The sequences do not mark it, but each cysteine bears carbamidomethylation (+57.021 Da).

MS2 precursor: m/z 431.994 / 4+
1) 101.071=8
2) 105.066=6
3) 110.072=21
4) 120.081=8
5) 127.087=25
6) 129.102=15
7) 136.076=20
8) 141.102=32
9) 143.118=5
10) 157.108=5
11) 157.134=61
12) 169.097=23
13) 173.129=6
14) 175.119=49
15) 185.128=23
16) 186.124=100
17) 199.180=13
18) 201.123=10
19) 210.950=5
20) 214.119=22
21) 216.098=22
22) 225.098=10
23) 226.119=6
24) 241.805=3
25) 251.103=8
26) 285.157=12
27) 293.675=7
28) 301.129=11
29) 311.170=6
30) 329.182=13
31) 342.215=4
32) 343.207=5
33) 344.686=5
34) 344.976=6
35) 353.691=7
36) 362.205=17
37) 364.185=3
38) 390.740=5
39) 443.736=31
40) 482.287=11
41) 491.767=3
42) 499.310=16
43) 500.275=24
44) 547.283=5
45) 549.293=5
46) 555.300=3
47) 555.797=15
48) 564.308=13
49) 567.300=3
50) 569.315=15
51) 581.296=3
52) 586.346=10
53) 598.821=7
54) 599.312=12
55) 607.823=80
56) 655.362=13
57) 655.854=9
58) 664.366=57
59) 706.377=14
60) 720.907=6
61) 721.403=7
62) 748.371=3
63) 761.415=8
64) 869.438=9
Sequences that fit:
1) NVALLSQLYHSPARR (0.99)
Molecular formula: C76H125N25O21
Calculated mass: 1723.9482 Da
Backbone bonds with an ion: 11 of 14
Species: Homo sapiens
Order not fixed by the main ion series: N1-V2, P12-R14
Annotation:
* 186.124 = a2
* 607.823 = y10(2+)
* 157.134 = internal AL-28
* 664.366 = y11(2+)
* 175.119 = y1
* 141.102 = internal PA-28
* 443.736 = y7(2+)
* 500.275 = y8(2+)
* 169.097 = internal PA
* 185.128 = internal AL
* 214.119 = b2
* 216.098 = internal SQ
* 110.072 = Imm-H
* 136.076 = Imm-Y
* 362.205 = y6(2+)
* 499.310 = y4
* 569.315 = y5-17
* 555.797 = y9-17(2+)
* 706.377 = y6-17
* 329.182 = internal LSQ
* 564.308 = y9(2+)
* 655.362 = y11-18(2+)
* 285.157 = b3
* 599.312 = y10-17(2+)
* 482.287 = y4-17
* 301.129 = internal YH
* 586.346 = y5
* 201.123 = internal LS
* 225.098 = internal HS
* 655.854 = y11-17(2+)
* 869.438 = y7-17
* 101.071 = Imm-Q
* 293.675 = y5(2+)
* 353.691 = y6-17(2+)
* 598.821 = y10-18(2+)
* 721.403 = y12(2+) iso1
* 311.170 = internal LSQ-18
* 173.129 = internal LS-28
* 720.907 = y12(2+)
* 157.108 = y1-18
* 241.805 = y6(3+)
* 491.767 = y8-17(2+)
* 555.300 = y9-18(2+)

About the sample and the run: Biological source: Homo sapiens. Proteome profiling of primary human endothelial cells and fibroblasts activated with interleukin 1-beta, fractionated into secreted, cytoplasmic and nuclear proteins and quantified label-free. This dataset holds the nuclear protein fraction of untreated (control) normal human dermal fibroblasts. Conditions of this sample: material: primary fibroblasts; treatment: untreated control; extract: nuclear protein fraction; method: LC-MS/MS Q Exactive, data-dependent, label-free. The protease used was trypsin. The technique used to fragment the peptides was HCD.